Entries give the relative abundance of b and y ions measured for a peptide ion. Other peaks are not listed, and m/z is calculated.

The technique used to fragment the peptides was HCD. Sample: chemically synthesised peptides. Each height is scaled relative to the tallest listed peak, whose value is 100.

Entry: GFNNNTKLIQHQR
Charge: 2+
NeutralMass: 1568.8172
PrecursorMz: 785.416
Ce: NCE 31
mz: [175.1190,205.0972,303.1775,319.1401,440.2365,568.2950,626.3495,648.2736,681.3791,683.3709,756.9052,794.4631,889.4526,922.5581,1002.5367,1023.6058,1130.5953,1137.6487,1251.6917,1267.6542,1365.7346]
intensity: [36,9,24,10,47,93,22,8,79,54,11,100,23,59,18,51,9,27,19,9,7]
annotation: ["y1","b2","y2","b3","y3","y4","y10²⁺","b6","y5","y11²⁺","y12²⁺","y6","b8","y7","b9","y8","b10","y9","y10","b11","y11"]

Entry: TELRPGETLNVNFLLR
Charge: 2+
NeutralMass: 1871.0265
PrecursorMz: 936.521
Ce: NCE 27
mz: [175.1190,231.0975,500.2827,662.8464,686.8828,736.3806,783.3995,792.9227,821.4754,1089.6415,1324.6855,1372.7583,1697.9221]
intensity: [13,3,16,4,4,7,6,2,100,6,2,17,5]
annotation: ["y1","b2","b4","b12²⁺","y12²⁺","b13²⁺","b7","b14²⁺","y14²⁺","y9","b12","y12","b15"]

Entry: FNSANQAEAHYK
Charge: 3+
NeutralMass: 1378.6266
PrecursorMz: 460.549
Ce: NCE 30
mz: [147.1128,259.6397,262.1186,310.1761,349.1506,359.6796,420.1878,423.7089,447.2350,480.7303,516.2489,518.2722,534.2307,559.7649,616.7864,617.2678,647.3148,662.2892,718.3519,846.4105,960.4534,1031.4905]
intensity: [17,5,47,49,12,6,10,6,41,19,16,57,15,26,12,6,90,7,100,25,32,11]
annotation: ["y1","y4²⁺","b2","y2","b3","y6²⁺","b4","y7²⁺","y3","y8²⁺","y9²⁺","y4","b5","y10²⁺","y11²⁺","b11²⁺","y5","b6","y6","y7","y8","y9"]

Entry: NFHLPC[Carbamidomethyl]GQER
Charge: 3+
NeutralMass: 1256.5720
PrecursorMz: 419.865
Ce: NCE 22
mz: [175.1190,216.6137,245.1244,262.1186,304.1616,305.1608,325.1398,373.6661,385.1761,399.1775,413.6869,430.2082,432.2201,489.2416,498.7376,512.2616,572.2719,609.3143,649.2722,746.3250,769.3450,826.3665,859.4091]
intensity: [7,3,6,2,23,8,3,23,9,12,1,5,21,100,18,20,26,6,19,28,1,1,6]
annotation: ["y1","y3²⁺","y4²⁺","b2","y2","b5²⁺","y5²⁺","y6²⁺","b6²⁺","b3","b7²⁺","y7²⁺","y3","y4","y8²⁺","b4","y9²⁺","b5","y5","y6","b6","b7","y7"]

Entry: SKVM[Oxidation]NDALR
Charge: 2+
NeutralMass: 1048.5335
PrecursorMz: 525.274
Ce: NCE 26
mz: [175.1190,216.1343,315.2027,359.2401,417.7105,481.7580,588.3100,691.3079,735.3454,834.4138]
intensity: [16,57,19,18,10,19,26,16,51,100]
annotation: ["y1","b2","b3","y3","y7²⁺","y8²⁺","y5","b6","y6","y7"]

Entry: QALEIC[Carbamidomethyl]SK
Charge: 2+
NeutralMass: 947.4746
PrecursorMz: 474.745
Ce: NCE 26
mz: [147.1128,200.1030,234.1448,313.1870,375.1967,394.1755,442.2296,507.2596,555.3137,636.3021,749.3862,802.3763,820.4233]
intensity: [9,17,25,9,16,69,2,100,1,87,74,3,15]
annotation: ["y1","b2","y2","b3","y6²⁺","y3","b4","y4","b5","y5","y6","b7","y7"]

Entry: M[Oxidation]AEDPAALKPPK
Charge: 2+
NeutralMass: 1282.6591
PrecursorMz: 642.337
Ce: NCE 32
mz: [147.1128,219.0798,244.1656,341.2183,348.1224,411.2658,463.1493,468.7793,469.3133,533.3006,560.2021,568.8192,582.3973,631.2392,653.4344,702.2763,724.4716,815.3604,821.5244,936.5513,943.4553,1040.5081,1065.5939,1136.6310]
intensity: [3,38,17,100,25,12,28,2,13,2,1,1,5,3,7,9,4,10,52,17,1,1,12,4]
annotation: ["y1","b2","y2","y3","b3","y8²⁺","b4","y9²⁺","y4","y10²⁺","b5","y11²⁺","y5","b6","y6","b7","y7","b8","y8","y9","b9","b10","y10","y11"]

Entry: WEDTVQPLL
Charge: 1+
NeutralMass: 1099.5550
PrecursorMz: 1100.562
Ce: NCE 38
mz: [245.1860,316.1292,431.1561,532.2038]
intensity: [71,100,76,43]
annotation: ["y2","b2","b3","b4"]

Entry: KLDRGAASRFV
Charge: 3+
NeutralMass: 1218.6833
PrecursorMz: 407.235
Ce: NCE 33
mz: [118.0863,242.1863,265.1547,290.1661,357.2133,421.2558,432.2459,489.7594,508.2878,546.3015,579.3250,650.3621,707.3835]
intensity: [1,1,2,1,1,1,14,23,3,100,4,1,4]
annotation: ["y1","b2","y2","y5²⁺","b3","y3","y8²⁺","y9²⁺","y4","y10²⁺","y5","y6","y7"]

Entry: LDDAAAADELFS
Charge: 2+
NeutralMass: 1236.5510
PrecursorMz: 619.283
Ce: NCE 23
mz: [106.0499,229.1183,253.1183,344.1452,366.2024,415.1823,486.2195,495.2449,557.2566,610.2719,628.2937,681.3090,743.3206,752.3461,823.3832,872.3632,985.4473]
intensity: [34,13,94,14,10,14,23,4,34,18,22,20,10,12,5,57,100]
annotation: ["y1","b2","y2","b3","y3","b4","b5","y4","b6","y5","b7","y6","b8","y7","y8","b9","b10"]